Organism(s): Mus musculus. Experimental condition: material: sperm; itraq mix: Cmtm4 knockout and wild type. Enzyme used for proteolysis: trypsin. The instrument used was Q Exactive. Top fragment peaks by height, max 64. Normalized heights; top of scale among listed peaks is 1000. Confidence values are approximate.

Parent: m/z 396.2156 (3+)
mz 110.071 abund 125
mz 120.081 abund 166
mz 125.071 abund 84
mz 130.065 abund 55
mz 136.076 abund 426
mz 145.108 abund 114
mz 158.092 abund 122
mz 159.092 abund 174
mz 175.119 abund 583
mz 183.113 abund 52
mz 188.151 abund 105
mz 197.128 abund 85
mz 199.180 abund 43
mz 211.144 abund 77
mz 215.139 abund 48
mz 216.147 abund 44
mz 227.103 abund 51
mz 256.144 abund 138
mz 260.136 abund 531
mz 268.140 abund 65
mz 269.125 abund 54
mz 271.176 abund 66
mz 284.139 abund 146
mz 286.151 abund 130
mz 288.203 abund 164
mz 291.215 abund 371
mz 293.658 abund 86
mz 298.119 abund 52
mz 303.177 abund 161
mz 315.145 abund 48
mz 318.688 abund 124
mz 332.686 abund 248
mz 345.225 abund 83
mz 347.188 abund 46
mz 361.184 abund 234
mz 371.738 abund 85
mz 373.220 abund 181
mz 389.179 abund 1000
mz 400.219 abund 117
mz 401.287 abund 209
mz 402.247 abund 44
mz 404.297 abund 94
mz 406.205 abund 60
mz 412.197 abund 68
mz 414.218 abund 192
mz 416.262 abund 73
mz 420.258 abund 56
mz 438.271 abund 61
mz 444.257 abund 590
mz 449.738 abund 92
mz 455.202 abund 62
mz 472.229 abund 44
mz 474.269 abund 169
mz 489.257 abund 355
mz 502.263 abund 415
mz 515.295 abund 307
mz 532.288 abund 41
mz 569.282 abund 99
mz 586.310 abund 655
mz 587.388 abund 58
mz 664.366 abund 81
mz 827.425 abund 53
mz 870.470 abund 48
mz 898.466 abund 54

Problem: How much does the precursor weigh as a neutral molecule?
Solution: 1185.625 Da; that is (m/z − 1.00728) times 3.

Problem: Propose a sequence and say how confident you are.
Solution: (itraq4)-DEIVPWQR
Estimated probability: 99%
Close rivals: none in contention

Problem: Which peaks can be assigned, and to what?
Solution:
y1 +R 175.119
y2 +Q 303.177
y3 +W 489.257
y4 +P 586.310
y4++ 293.658
b1 +(itraq4)-D 260.136
b2 +E 389.179
b3 +I 502.263
y1-NH3 158.092
y2-NH3 286.151
y3-NH3 472.229
y4-NH3 569.282
a2 361.184
a3 474.269
internal VP 197.128
internal PW-CO 256.144
internal PW 284.139
internal WQ 315.145
internal PWQ 412.197
immonium W 159.092
cleaved tag 145.108

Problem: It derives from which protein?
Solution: Palmitoyl-protein thioesterase ABHD10, mitochondrial (Abhd10, Q6PE15), residues 240 to 247.